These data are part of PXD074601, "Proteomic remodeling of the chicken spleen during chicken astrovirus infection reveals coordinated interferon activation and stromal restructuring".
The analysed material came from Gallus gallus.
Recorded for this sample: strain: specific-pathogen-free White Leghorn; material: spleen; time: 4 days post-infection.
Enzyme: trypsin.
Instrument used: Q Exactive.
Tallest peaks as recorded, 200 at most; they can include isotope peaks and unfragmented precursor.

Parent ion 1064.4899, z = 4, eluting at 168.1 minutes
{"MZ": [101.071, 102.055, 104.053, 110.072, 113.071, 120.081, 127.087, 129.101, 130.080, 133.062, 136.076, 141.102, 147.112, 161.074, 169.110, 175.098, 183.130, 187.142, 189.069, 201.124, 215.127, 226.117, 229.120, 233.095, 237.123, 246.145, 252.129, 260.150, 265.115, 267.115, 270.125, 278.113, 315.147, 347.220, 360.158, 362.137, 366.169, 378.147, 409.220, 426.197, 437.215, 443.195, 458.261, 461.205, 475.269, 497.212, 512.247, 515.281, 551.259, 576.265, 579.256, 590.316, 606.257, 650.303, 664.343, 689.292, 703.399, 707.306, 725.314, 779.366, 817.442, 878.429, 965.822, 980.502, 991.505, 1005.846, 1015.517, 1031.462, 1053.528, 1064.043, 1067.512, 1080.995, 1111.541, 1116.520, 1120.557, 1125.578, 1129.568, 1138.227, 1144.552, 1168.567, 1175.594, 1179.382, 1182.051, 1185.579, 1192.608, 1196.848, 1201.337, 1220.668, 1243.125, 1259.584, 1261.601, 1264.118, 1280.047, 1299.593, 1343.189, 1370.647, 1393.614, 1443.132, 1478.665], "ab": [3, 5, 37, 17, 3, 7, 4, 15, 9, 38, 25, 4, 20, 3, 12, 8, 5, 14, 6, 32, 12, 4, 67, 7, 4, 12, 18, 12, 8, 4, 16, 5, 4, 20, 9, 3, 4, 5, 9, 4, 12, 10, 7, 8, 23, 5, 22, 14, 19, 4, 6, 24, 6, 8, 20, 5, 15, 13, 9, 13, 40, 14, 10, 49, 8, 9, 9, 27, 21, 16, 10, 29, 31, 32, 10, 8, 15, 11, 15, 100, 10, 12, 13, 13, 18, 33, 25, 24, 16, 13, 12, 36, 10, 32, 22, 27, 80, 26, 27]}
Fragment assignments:
147.112  y1 +K
590.316  y5
703.399  y6 +L
817.442  y7 +N
409.220  y7^2
980.502  y8 +Y
1111.541  y9 +M
1168.567  y10 +G
1299.593  y11 +M
650.303  y11^2
1370.647  y12 +A
229.120  b2 +VE
360.158  b3 +M
461.205  b4 +T
725.314  b6 +YT
1393.614  b26^2
1443.132  b27^2 +V
1478.665  b28^2 +A
129.101  y1-H2O
458.261  y4-NH3
576.265  y10-NH3^2
443.195  b4-H2O
606.257  b5-H2O
707.306  b6-H2O
201.124  a2
161.074  MG-CO internal
189.069  MG internal
233.095  MT internal
278.113  YN internal
362.137  EMT internal
512.247  PGDGGK internal
101.071  Q immonium
102.055  E immonium
104.053  M immonium
110.072  H immonium
120.081  F immonium
136.076  Y immonium
Best match: VEMTYTPGDGGKPVTYLVHNFESC[+45.9877]GGVAMGMYNLDQSIK
Estimated confidence: 90%
Also possible: n/a
PTMs: methylthio (MMTS) blocking on C24
Elemental formula: C185H284N46O59S5
Calculated mass: 4253.9240 Da
Explained intensity: 49%
Cleavages seen: 14 of 38
Source protein: Isocitrate dehydrogenase [NADP] (IDH1, A0A8V0ZPK4)
Neutral mass: 4253.930 Da